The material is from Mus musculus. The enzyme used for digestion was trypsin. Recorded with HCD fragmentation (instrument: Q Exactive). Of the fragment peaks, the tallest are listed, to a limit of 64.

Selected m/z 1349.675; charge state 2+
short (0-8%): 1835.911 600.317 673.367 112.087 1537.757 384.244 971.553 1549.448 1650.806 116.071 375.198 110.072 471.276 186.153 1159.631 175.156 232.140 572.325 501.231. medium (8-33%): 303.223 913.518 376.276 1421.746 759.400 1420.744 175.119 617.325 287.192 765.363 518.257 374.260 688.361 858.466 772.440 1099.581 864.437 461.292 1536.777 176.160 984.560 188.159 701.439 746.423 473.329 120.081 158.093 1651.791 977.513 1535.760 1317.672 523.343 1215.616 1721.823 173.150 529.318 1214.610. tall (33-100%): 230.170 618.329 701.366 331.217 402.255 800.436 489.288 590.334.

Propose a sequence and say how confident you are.
(+229.16)-TASEM(+15.99)VLADDNFSTIVAAVE(+14.02)E(+14.02)GR [good, 90%]

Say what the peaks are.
[(175.119, "y(1)+"), (232.140, "y(2)+"), (375.198, "y(3)+"), (518.257, "y(4)+"), (617.325, "y(5)+"), (688.361, "y(6)+"), (759.400, "y(7)+"), (858.466, "y(8)+"), (971.553, "y(9)+"), (1159.631, "y(11)+"), (1420.744, "y(13)+"), (1535.760, "y(14)+"), (1650.806, "y(15)+"), (1721.823, "y(16)+"), (331.217, "b(1)+"), (402.255, "b(2)+"), (489.288, "b(3)+"), (618.329, "b(4)+"), (765.363, "b(5)+"), (864.437, "b(6)+"), (977.513, "b(7)+"), (158.093, "y(1)-NH3+"), (501.231, "y(4)-NH3+"), (384.244, "b(2)-H2O+"), (471.276, "b(3)-H2O+"), (600.317, "b(4)-H2O+"), (701.366, "b(5)-CH4SO+"), (800.436, "b(6)-CH4SO+"), (913.518, "b(7)-CH4SO+"), (984.560, "b(8)-CH4SO+"), (1099.581, "b(9)-CH4SO+"), (1214.610, "b(10)-CH4SO+"), (303.223, "a(1)+"), (374.260, "a(2)+"), (461.292, "a(3)+"), (590.334, "a(4)+"), (1317.672, "precursor-CH4SO++"), (112.087, "imm R-NH3"), (120.081, "imm F"), (230.170, "tag ion"), (1215.616, "b(10)-CH4SO+ iso1"), (1421.746, "y(13)+ iso1")]

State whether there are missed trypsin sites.
Zero missed sites.